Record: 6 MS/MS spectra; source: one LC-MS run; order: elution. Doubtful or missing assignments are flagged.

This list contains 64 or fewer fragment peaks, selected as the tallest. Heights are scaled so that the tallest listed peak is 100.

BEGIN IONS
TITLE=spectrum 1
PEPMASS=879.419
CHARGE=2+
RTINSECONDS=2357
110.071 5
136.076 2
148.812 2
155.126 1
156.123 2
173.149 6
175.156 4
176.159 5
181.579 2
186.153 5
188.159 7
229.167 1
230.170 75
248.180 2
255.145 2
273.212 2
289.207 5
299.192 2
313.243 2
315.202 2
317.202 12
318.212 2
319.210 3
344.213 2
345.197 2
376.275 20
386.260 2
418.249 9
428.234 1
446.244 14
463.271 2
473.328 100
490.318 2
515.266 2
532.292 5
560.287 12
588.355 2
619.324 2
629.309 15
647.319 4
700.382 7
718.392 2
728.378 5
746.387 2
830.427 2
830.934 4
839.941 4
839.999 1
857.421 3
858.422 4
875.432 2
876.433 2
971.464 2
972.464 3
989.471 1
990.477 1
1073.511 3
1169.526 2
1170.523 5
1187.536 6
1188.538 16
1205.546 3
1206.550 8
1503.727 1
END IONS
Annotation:
ion	m/z
y1 +K(tmt)	376.28
y2 +P	473.33
y3 +D	588.36
b1 +(tmt)-S	317.20
b2 +E	446.24
b3 +N	560.29
b4 +S	647.32
b5 +V	746.39
b6 +E	875.43
b7 +N	989.47
b2-18	428.23
b4-18	629.31
b5-18	728.38
b6-18	857.42
b7-18	971.46
b9-98	1187.54
a1	289.21
a2	418.25
a3	532.29
a4	619.32
a5	718.39
parent-98(2+)	830.43
cleaved tag	230.17
b6 13C	876.43
b7 13C	990.48
ID: (tmt)-SENSVENT(ph)DPK(tmt) [99%]
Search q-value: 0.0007

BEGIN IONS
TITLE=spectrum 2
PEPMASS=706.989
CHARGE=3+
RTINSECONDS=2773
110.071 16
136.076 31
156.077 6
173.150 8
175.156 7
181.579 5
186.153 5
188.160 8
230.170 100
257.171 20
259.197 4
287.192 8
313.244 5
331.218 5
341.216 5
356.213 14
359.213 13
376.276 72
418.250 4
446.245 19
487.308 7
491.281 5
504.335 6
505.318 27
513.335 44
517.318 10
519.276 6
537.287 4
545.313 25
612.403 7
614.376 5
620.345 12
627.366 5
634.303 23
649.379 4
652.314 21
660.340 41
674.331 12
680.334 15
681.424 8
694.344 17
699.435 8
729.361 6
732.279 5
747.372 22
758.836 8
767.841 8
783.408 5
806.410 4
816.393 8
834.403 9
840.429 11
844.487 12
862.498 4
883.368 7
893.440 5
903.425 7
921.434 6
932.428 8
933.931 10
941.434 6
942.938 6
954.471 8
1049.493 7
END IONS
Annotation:
ion	m/z
y1 +K(tmt)	376.28
y2 +E	505.32
y3 +D	620.35
y4 +Y	783.41
y5 +G	840.43
y6 +N	954.47
y9(2+) +YNR	694.34
b1 +(tmt)-G	287.19
b4 +S(ph)YD	732.28
y2-18	487.31
b2-98	356.21
b3-98	519.28
b4-98	634.30
b11-98(2+)	758.84
a1	259.20
parent-98(3+)	674.33
imm(Y)	136.08
cleaved tag	230.17
ID: (tmt)-GS(ph)YDYNRNGYDEK(tmt) [99%]

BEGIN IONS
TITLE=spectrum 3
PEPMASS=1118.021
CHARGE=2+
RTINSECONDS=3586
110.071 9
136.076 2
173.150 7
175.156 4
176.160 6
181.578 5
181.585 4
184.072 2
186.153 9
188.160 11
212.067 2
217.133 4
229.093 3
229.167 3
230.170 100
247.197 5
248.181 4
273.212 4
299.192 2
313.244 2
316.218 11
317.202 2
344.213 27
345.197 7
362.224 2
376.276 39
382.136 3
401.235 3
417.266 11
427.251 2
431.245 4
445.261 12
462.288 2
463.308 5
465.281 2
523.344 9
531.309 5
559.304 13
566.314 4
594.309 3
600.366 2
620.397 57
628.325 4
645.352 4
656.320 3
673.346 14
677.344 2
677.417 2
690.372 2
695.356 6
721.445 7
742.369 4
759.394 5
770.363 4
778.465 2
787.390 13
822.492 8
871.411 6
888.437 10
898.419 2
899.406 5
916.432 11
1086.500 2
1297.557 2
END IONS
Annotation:
ion	m/z
y1 +K(tmt)	376.28
y2 +F	523.34
y3 +P	620.40
y4 +T	721.45
y5 +T	822.49
b1 +(tmt)-N	344.21
b2 +T	445.26
b3 +N	559.30
b4 +N	673.35
b5 +N	787.39
b6 +E	916.43
b2-18	427.25
b4-17	656.32
b5-17	770.36
b6-18	898.42
b6-17	899.41
b8-98	1086.50
a1	316.22
a2	417.27
a3	531.31
a4	645.35
a5	759.39
a6	888.44
int NN	229.09
cleaved tag	230.17
ID: (tmt)-NTNNNET(ph)SNDTTPFK(tmt) [55%]; (tmt)-NTNNNETS(ph)NDTTPFK(tmt) [40%]

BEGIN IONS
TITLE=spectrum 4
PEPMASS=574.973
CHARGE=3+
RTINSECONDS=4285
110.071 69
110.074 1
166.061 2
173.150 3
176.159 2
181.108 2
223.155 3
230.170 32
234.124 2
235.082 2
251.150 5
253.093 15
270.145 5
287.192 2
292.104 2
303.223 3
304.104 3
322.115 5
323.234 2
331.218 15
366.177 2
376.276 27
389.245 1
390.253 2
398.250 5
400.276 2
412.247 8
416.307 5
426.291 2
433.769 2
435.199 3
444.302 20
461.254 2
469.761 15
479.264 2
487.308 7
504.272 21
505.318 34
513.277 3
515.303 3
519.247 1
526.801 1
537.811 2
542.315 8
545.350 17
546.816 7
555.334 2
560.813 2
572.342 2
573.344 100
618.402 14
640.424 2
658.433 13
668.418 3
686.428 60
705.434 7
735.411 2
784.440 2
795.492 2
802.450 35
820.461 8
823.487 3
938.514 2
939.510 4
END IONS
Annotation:
ion	m/z
y1 +K(tmt)	376.28
y2 +E	505.32
y3 +I	618.40
y6(2+) +HDS(ph)	519.25
b1 +(tmt)-T	331.22
b2 +L	444.30
b3 +E	573.34
b4 +L	686.43
b5 +H	823.49
b5(2+)	412.25
b6 +D	938.51
b6(2+)	469.76
y2-18	487.31
y5-98	802.45
y6-98	939.51
y7-98(2+)	526.80
b2-18	426.29
b3-18	555.33
b4-18	668.42
b7-98(2+)	504.27
b8-98(2+)	560.81
a1	303.22
a2	416.31
a3	545.35
a4	658.43
a5	795.49
parent-98(3+)	542.32
int LH-28	223.16
int LH	251.15
int HD	253.09
int LHD	366.18
imm(H)	110.07
cleaved tag	230.17
ID: (tmt)-TLELHDS(ph)IEK(tmt) [99%]
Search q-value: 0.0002

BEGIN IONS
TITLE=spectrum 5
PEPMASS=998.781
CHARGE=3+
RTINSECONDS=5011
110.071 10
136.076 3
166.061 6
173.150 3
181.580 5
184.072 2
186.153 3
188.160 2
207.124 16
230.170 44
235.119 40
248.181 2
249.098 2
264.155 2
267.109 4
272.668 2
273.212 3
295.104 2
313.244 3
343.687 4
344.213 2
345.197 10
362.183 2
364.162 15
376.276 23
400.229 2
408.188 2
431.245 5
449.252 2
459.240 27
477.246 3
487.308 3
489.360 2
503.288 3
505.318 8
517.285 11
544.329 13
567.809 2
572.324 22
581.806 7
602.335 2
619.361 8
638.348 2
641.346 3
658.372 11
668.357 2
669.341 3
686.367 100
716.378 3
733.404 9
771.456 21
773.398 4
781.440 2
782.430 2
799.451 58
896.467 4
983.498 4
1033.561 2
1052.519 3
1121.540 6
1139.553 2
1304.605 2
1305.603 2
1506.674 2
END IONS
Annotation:
ion	m/z
y1 +K(tmt)	376.28
y2 +E	505.32
y3 +N	619.36
y4 +N	733.40
y5 +Y	896.47
y6 +S	983.50
b1 +(tmt)-D	345.20
b2 +N	459.24
b3 +I	572.32
b4 +N	686.37
b5 +I	799.45
b7 +PH	1033.56
b7(2+)	517.29
b8(2+) +E	581.81
b9(2+) +I	638.35
y2-18	487.31
y3-17	602.34
y4-17	716.38
y7-98	1052.52
y8-98	1139.55
b4-18	668.36
b4-17	669.34
b5-18	781.44
b5-17	782.43
b12-98(2+)	773.40
a2	431.25
a3	544.33
a4	658.37
a5	771.46
int PH-28	207.12
int PH	235.12
int HE-18	249.10
int HE	267.11
int PHE	364.16
int IPHE	477.25
imm(H)	110.07
imm(Y)	136.08
cleaved tag	230.17
ID: (tmt)-DNINIPHEISNS(ph)NSS(ph)SYNNEK(tmt) [35%]; (tmt)-DNINIPHEIS(ph)NSNSS(ph)SYNNEK(tmt) [30%]; (tmt)-DNINIPHEISNS(ph)NS(ph)SSYNNEK(tmt) [10%]; (tmt)-DNINIPHEIS(ph)NSNS(ph)SSYNNEK(tmt) [10%]

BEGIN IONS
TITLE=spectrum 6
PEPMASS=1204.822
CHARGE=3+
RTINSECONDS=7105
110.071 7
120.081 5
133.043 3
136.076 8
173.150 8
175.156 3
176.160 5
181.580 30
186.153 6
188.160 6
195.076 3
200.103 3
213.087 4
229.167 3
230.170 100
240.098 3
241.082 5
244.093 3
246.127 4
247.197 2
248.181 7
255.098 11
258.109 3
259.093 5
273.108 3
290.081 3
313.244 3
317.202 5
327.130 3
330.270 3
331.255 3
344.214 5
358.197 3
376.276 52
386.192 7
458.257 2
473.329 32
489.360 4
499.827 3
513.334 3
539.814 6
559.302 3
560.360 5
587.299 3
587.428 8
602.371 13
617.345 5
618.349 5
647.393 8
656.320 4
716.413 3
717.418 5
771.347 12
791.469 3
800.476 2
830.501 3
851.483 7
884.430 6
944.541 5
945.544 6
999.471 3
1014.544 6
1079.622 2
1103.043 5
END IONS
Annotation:
ion	m/z
y1 +K(tmt)	376.28
y2 +P	473.33
y3 +S	560.36
y4 +S	647.39
y6 +GF	851.48
y7 +Y	1014.54
b1 +(tmt)-N	344.21
b2 +N	458.26
b3 +E	587.30
b4-98	656.32
b5-98	771.35
b6-98	884.43
a3	559.30
imm(F)	120.08
imm(C(cam))	133.04
imm(Y)	136.08
cleaved tag	230.17
ID: (tmt)-NNES(ph)DINS(ph)DDC(cam)NETAQEC(cam)IYGFSSPK(tmt) [55%]; (tmt)-NNES(ph)DINSDDC(cam)NET(ph)AQEC(cam)IYGFSSPK(tmt) [35%]

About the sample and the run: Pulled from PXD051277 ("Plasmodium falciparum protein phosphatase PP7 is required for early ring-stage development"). The sample material stems from Plasmodium falciparum 3D7. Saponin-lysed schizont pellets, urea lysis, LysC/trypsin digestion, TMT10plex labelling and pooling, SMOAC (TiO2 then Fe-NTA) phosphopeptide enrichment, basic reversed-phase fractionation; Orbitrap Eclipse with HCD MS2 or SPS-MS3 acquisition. Recorded for this sample: strain: 3D7 DiCre PP7-HA:loxP; material: schizonts (saponin-lysed parasite pellet); medium: RPMI 1640 with Albumax II in human erythrocytes; extract: SMOAC phosphopeptide enrichment, basic reversed-phase fractionation; tmt channels: vehicle (DMSO) vs rapamycin-induced PP7 disruption, 5 each; fraction: fraction 4. Protease for the digest: trypsin. The spectra come from Orbitrap Eclipse, and fragmentation was by HCD.